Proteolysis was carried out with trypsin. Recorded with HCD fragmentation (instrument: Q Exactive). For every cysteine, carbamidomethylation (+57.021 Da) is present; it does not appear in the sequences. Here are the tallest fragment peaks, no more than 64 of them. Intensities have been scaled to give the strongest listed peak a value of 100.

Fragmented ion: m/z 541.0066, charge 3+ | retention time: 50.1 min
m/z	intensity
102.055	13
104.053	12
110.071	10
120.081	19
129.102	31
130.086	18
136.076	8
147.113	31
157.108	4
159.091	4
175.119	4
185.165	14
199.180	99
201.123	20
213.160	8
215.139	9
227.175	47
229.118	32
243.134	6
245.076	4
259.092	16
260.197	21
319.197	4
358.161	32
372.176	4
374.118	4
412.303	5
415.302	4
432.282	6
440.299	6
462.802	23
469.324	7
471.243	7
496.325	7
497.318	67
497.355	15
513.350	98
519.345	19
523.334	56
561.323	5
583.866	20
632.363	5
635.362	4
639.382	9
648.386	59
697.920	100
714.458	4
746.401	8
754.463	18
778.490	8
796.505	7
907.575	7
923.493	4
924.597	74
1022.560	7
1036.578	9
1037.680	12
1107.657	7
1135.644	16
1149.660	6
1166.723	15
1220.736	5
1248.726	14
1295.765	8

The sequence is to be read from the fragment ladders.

With m/z 541.0066 and charge 3+, the precursor has a neutral mass of 1619.998 Da.

The y series goes from the C-terminus, and its starting value is water plus a proton (19.018):
y1 147.113: +128.095 = K
y2 260.197: +113.084 = L/I
y? 714.458: +454.261 = a gap, not read here
y? 924.597: +210.139 = possibly L/I + P (order not shown)
y? 1037.680: +113.083 = L/I
y? 1166.723: +129.043 = E
y? 1295.765: +129.042 = E
Mass difference, last y ion to MH+: 325.24 = a gap, not read here

b ions in order from the N-terminus, measured from a proton (1.007):
b2 227.175: +226.168 = tentatively L/I + L/I
b? 1248.726: +1021.551 = a gap, not read here
From the final b ion to the full peptide (MH+, water subtracted): 354.27 = a gap, not read here

Between the cleavages of b 227.175 and y 1295.765, by the precursor mass: 99.07 = V
Between the cleavages of b 1248.726 and y 714.458, by the precursor mass: 341.17 = a gap, not read here
Between the cleavages of b 1248.726 and y 260.197, by the precursor mass: 113.09 = L/I

Putting the steps together: [gap 226.168]VEEL[gap 210.139][gap 341.17]LLK. This is not a full sequence. Any L could be I.

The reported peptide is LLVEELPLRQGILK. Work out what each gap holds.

226.168: LL, 226.168 by calculation
210.139: PL, 210.137 by calculation
341.17: RQG, 341.181 by calculation
Its calculated mass is 1619.997 Da, and the precursor gives 1619.998.

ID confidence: almost certain, 99%
Assigned peaks: {"102.055": "imm. E", "129.102": "y1-H2O", "130.086": "y1-NH3", "147.113": "y1", "185.165": "int LV-CO", "199.180": "a2", "201.123": "int VE-CO", "213.160": "int LV", "215.139": "int EL-CO", "227.175": "b2", "229.118": "int VE", "243.134": "int EL", "259.092": "int EE", "260.197": "y2", "358.161": "int VEE", "372.176": "int EEL", "462.802": "y8++", "471.243": "int LVEE", "519.345": "y9++", "583.866": "y10++", "639.382": "y11-H2O++", "648.386": "y11++", "697.920": "y12++", "714.458": "y6", "754.463": "y13++", "907.575": "y8-NH3", "924.597": "y8", "1037.680": "y9", "1166.723": "y10", "1220.736": "a11", "1248.726": "b11", "1295.765": "y11"}